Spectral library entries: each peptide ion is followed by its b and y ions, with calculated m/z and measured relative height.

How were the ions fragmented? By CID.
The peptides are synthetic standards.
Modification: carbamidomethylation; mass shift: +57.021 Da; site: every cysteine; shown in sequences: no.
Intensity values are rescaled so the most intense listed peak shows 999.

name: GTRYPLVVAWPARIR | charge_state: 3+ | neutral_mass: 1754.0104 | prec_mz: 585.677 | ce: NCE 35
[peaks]
175.119 / 60 y1
258.174 / 45 y4++
288.203 / 45 y2
306.701 / 343 y5++
315.178 / 104 b3
344.692 / 45 b6++
394.227 / 89 b7++
399.740 / 268 y6++
435.259 / 149 y7++
444.304 / 179 y3
478.241 / 75 b4
479.279 / 209 b9++
484.793 / 194 y8++
515.341 / 89 y4
534.327 / 89 y9++
572.319 / 89 b10++
590.869 / 30 y10++
612.394 / 999 y5
620.846 / 30 b11++
639.396 / 552 y11++
688.378 / 194 b6
720.927 / 999 y12++
734.415 / 745 b13++
787.446 / 447 b7
790.957 / 447 b14++
798.473 / 239 y6
869.510 / 194 y7
886.515 / 194 b8
957.552 / 641 b9
968.579 / 60 y8
1143.631 / 119 b10
//

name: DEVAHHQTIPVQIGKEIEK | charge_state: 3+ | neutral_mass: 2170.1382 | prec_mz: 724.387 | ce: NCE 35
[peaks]
245.077 / 103 b2
259.645 / 10 y4++
276.155 / 82 y2
344.145 / 41 b3
352.203 / 31 y6++
389.239 / 10 y3
409.183 / 124 b7++
415.182 / 41 b4
459.707 / 134 b8++
472.774 / 72 y8++
516.249 / 124 b9++
518.282 / 72 y4
522.308 / 21 y9++
552.241 / 51 b5
564.775 / 51 b10++
570.835 / 999 y10++
614.309 / 103 b11++
627.377 / 72 y11++
646.377 / 93 y5
677.901 / 134 y12++
678.339 / 299 b12++
689.300 / 206 b6
703.398 / 556 y6
734.881 / 72 b13++
741.930 / 41 y13++
763.392 / 21 b14++
810.459 / 247 y14++
816.483 / 237 y7
817.359 / 185 b7
878.989 / 206 y15++
891.960 / 82 b16++
914.507 / 227 y16++
918.406 / 93 b8
944.541 / 165 y8
948.502 / 51 b17++
964.042 / 72 y17++
1028.563 / 10 y18++
1031.490 / 474 b9
1043.609 / 82 y9
1140.662 / 598 y10
1227.612 / 41 b11
1482.853 / 10 y13
//

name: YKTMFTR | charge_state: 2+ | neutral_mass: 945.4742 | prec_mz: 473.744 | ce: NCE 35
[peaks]
175.119 / 20 y1
276.167 / 20 y2
292.166 / 310 b2
392.213 / 90 y6++
393.213 / 60 b3
423.235 / 60 y3
524.254 / 20 b4
554.276 / 160 y4
655.323 / 999 y5
772.370 / 10 b6
783.418 / 10 y6
//

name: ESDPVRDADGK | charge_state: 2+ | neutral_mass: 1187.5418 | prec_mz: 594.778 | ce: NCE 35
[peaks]
204.134 / 346 y2
319.161 / 27 y3
332.109 / 27 b3
390.198 / 146 y4
429.162 / 999 b4
486.741 / 93 y9++
505.225 / 27 y5
521.725 / 27 b10++
530.257 / 213 y10++
661.326 / 27 y6
684.331 / 13 b6
799.358 / 186 b7
857.448 / 173 y8
870.395 / 27 b8
972.474 / 27 y9
985.422 / 626 b9
1042.444 / 107 b10
//